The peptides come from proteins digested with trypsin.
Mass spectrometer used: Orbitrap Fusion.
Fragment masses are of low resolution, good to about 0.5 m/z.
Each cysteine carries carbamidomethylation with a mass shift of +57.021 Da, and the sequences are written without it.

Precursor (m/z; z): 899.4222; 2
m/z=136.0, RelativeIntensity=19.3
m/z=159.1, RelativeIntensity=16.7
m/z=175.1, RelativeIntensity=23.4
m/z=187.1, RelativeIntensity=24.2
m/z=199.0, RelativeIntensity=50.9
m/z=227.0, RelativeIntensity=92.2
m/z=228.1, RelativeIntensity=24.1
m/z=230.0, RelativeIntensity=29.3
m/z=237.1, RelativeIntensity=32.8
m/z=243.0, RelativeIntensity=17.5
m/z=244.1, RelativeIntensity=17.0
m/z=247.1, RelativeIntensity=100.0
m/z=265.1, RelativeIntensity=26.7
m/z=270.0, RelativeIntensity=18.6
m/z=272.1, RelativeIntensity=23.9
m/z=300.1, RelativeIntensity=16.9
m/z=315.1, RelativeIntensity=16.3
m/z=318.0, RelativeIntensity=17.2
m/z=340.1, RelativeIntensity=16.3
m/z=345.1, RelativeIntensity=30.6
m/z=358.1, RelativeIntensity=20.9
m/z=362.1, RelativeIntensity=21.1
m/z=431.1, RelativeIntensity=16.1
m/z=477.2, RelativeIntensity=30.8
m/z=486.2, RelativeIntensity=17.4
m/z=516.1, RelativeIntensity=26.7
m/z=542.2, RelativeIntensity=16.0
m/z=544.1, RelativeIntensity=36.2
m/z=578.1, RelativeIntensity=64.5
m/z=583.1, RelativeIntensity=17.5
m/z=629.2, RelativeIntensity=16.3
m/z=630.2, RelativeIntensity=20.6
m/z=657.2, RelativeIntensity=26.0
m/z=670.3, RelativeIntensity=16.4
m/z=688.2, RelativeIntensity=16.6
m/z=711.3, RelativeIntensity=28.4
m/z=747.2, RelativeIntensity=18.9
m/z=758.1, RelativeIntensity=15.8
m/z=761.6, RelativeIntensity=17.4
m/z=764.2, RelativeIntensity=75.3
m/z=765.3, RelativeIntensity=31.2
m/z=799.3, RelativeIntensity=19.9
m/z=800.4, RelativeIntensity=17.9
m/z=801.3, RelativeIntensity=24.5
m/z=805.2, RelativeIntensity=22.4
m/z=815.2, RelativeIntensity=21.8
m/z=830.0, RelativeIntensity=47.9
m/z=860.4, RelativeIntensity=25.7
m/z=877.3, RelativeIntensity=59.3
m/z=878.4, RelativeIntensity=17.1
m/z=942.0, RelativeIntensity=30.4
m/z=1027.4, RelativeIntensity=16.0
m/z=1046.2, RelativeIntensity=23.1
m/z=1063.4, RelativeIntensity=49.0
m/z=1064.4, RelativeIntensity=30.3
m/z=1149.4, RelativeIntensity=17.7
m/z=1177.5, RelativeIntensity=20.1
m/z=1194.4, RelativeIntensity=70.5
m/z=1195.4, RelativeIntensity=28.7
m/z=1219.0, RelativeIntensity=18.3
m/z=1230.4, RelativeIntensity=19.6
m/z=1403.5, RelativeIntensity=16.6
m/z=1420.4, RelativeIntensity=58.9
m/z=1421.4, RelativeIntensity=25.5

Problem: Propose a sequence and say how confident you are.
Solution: {"YTLPEMGELWTDNTK": "99%"}

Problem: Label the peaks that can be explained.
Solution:
- y3, 362.1
- y4, 477.2
- y5, 578.1
- y6, 764.2
- y7, 877.3
- y9, 1063.4
- y10, 1194.4
- y12, 1420.4
- y12^2+, 711.3
- b2, 265.1
- y2-H2O, 230.0
- y3-NH3, 345.1
- y6-NH3, 747.2
- y12-NH3, 1403.5
- b2-H2O, 247.1
- a2, 237.1
- immonium W, 159.1
- y6 iso1, 765.3
- y7 iso1, 878.4
- y9 iso1, 1064.4
- y10 iso1, 1195.4
- y12 iso1, 1421.4

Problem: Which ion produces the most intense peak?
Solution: m/z 247.1 is labelled b2-H2O, which refers to the first 2 residues (YT), charge 1+ after loss of water.

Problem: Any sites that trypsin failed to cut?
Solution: Zero missed sites.

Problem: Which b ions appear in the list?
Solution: b2.

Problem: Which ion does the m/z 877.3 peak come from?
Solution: The peak at m/z 877.3 belongs to y7, i.e. the last 7 residues (LWTDNTK), charge 1+.